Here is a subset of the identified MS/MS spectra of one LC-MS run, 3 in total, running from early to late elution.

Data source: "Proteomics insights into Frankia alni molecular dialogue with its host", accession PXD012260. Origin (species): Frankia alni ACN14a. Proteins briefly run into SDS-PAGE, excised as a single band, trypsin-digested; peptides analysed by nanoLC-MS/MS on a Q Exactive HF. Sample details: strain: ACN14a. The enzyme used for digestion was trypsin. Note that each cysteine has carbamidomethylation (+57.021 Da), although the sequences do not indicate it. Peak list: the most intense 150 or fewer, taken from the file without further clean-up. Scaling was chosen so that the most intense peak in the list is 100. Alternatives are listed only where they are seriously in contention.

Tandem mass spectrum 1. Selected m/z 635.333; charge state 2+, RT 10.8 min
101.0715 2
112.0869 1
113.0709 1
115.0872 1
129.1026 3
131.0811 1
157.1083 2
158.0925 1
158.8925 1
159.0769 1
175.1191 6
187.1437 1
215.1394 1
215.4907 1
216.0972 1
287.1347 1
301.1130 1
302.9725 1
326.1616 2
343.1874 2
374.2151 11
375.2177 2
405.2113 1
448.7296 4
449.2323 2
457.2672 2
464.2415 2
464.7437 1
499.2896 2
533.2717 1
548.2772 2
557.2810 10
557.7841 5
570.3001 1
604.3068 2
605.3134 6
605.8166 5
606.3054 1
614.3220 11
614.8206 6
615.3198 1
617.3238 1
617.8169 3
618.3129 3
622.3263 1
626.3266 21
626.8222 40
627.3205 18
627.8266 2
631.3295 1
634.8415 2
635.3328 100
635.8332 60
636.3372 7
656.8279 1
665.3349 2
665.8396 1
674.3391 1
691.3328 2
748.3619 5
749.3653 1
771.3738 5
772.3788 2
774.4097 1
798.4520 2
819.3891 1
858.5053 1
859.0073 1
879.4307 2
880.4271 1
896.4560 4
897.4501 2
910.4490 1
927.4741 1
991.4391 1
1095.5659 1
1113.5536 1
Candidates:
- WRRPGGADQAR - probable, 90%
Modifications: none; Formula: C53H84N22O15; Calculated monoisotopic mass: 1268.6487 Da; Matched intensity: 78%; Organism: Frankia alni
Peak identities:
immonium Q 101.0715
immonium R-NH3 112.0869
y1-H2O 157.1083
y1-NH3 158.0925
y1 175.1191
int GGAD 301.1130
b2-NH3 326.1616
b2 343.1874
y3 374.2151
y3 13C 375.2177
b8++ 448.7296
b8++ 13C 449.2323
y9++ 464.2415
y9++ 13C 464.7437
b3 499.2896
b10++ 548.2772
parent-H2O++ 626.3266
parent-NH3++ 626.8222
parent-NH3++ 13C 627.3205
parent-NH3++ 13C2 627.8266
parent++ 635.3328
parent++ 13C 635.8332
parent++ 13C2 636.3372
y8 771.3738
y8 13C 772.3788
b8-NH3 879.4307
b8-NH3 13C 880.4271
b8 896.4560
y9-NH3 910.4490
y9 927.4741

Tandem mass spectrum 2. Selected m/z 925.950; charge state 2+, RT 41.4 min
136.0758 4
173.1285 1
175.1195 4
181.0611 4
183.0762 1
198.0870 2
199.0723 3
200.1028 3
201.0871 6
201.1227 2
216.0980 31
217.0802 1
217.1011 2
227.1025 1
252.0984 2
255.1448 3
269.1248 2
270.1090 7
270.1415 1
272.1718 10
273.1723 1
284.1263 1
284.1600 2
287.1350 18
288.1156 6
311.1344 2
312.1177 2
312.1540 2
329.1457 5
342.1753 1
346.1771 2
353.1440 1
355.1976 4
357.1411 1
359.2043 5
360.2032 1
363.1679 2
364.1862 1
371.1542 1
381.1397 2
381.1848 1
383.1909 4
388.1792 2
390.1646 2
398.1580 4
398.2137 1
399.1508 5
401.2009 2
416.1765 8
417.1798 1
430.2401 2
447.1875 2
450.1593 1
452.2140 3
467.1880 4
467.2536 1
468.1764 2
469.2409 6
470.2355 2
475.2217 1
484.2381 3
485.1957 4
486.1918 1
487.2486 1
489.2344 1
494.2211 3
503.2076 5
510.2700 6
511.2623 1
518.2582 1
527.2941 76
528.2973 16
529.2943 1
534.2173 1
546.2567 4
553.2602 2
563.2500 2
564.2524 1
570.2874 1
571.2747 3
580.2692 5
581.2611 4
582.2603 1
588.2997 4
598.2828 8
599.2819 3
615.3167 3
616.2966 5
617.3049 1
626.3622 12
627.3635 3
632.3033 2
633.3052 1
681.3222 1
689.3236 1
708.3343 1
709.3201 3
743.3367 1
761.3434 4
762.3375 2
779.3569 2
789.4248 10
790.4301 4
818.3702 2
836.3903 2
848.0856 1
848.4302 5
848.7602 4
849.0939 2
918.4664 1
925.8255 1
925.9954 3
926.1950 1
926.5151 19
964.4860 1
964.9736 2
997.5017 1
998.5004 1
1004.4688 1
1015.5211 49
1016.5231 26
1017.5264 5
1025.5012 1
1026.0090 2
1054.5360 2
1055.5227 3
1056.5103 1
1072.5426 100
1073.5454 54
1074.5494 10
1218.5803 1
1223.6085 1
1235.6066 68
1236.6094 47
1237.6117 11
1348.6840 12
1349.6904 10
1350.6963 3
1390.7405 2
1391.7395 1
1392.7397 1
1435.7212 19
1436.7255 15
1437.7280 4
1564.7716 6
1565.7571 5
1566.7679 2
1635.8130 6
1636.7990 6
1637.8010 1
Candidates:
- SQAESLYGPEYVPASPR - secure, 99%
Modifications: none; Formula: C82H123N21O28; Calculated monoisotopic mass: 1849.8846 Da; Matched intensity: 82%; Organism: Frankia alni
Peak identities:
immonium Y 136.0758
int SL-CO 173.1285
y1 175.1195
int AE-H2O 183.0762
b2-H2O 198.0870
b2-NH3 199.0723
int QA 200.1028
int AE 201.0871
int SL 201.1227
b2 216.0980
int ES 217.0802
b2 13C 217.1011
int PE 227.1025
y2-NH3 255.1448
b3-H2O 269.1248
b3-NH3 270.1090
y2 272.1718
y2 13C 273.1723
int GPE 284.1263
b3 287.1350
int QAE-H2O 311.1344
int QAE 329.1457
y3-NH3 342.1753
int SLY-H2O 346.1771
int VPAS 355.1976
y3 359.2043
int SLY 364.1862
int PEY 390.1646
b4-NH3 399.1508
int AESL 401.2009
b4 416.1765
b4 13C 417.1798
y4 430.2401
int YGPE 447.1875
b5-H2O 485.1957
int PEYV 489.2344
b5 503.2076
y5-NH3 510.2700
y5 527.2941
y5 13C 528.2973
a6 588.2997
b6-H2O 598.2828
b6-H2O 13C 599.2819
b6 616.2966
b6 13C 617.3049
y6 626.3622
y6 13C 627.3635
b7-H2O 761.3434
b7-NH3 762.3375
b7 779.3569
y7 789.4248
y7 13C 790.4301
b8-H2O 818.3702
y8 918.4664
y9-H2O 997.5017
y9-NH3 998.5004
y9 1015.5211
y9 13C 1016.5231
y9 13C2 1017.5264
y10-H2O 1054.5360
y10-NH3 1055.5227
y10 1072.5426
y10 13C 1073.5454
y10 13C2 1074.5494
y11-NH3 1218.5803
y11 1235.6066
y11 13C 1236.6094
y11 13C2 1237.6117
y12 1348.6840
y12 13C 1349.6904
y12 13C2 1350.6963
y13 1435.7212
y13 13C 1436.7255
y13 13C2 1437.7280
y14 1564.7716
y15 1635.8130

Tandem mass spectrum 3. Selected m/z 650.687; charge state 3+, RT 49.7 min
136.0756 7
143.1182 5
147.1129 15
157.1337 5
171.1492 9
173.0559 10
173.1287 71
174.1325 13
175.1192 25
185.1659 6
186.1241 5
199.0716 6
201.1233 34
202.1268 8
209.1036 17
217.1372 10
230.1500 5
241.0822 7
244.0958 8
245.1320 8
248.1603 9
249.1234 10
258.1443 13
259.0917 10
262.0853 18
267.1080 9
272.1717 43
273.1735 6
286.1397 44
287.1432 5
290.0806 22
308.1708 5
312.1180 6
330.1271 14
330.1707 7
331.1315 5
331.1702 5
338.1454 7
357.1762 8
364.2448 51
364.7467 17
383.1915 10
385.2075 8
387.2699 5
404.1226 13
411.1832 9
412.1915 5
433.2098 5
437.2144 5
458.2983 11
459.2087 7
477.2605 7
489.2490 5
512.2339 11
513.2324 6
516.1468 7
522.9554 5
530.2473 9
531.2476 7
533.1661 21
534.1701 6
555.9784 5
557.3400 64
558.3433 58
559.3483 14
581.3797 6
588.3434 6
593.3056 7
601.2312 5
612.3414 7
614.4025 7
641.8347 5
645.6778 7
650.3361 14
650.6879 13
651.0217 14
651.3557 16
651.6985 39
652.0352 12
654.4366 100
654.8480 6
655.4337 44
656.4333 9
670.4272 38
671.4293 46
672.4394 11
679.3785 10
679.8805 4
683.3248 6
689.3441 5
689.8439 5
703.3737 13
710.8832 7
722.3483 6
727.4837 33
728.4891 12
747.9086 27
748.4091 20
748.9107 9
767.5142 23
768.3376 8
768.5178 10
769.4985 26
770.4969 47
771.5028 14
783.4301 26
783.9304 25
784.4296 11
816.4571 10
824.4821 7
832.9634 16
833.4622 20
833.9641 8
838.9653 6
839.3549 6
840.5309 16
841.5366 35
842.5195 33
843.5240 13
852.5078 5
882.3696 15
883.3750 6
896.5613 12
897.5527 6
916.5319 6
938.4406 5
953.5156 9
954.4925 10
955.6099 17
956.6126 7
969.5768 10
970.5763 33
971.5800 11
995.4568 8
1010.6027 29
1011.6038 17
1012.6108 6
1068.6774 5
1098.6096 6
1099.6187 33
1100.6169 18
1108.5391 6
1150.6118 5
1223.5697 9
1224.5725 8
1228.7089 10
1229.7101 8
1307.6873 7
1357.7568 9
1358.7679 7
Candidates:
- DGLVAHECILDLRPLTK - secure, 99%
Modifications: only the fixed ones; Formula: C85H144N24O26S; Calculated monoisotopic mass: 1949.0404 Da; Matched intensity: 29%; Organism: Frankia alni
Peak identities:
y1 147.1129
b2 173.0559
y2-H2O 230.1500
y2 248.1603
a3 258.1443
b3 286.1397
b3 13C 287.1432
int VAH 308.1708
int AHE 338.1454
y6++ 364.2448
y6++ 13C 364.7467
b4 385.2075
int VAHE 437.2144
y4 458.2983
b6 593.3056
y16+++ 612.3414
y5 614.4025
parent+++ 650.6879
parent+++ 13C 651.0217
parent+++ 13C2 651.3557
y11++ 679.3785
y11++ 13C 679.8805
b7 722.3483
y6 727.4837
y6 13C 728.4891
y12++ 747.9086
y12++ 13C 748.4091
y12++ 13C2 748.9107
y13++ 783.4301
y13++ 13C 783.9304
y13++ 13C2 784.4296
y14++ 832.9634
y14++ 13C 833.4622
y14++ 13C2 833.9641
y7 842.5195
y7 13C 843.5240
b8 882.3696
b8 13C 883.3750
b9 995.4568
y9 1068.6774
b10 1108.5391
b11 1223.5697
b11 13C 1224.5725
y10 1228.7089
y10 13C 1229.7101
y11 1357.7568
y11 13C 1358.7679
Apparently also in the isolation window: SIEEAVLPATLR (2+, m/z 649.87): y1 175.1192, b2 201.1233, b4 459.2087, b5 530.2473, y5 557.3400, y6 670.4272, y7 769.4985, y8 840.5309, y9 969.5768, y10 1098.6096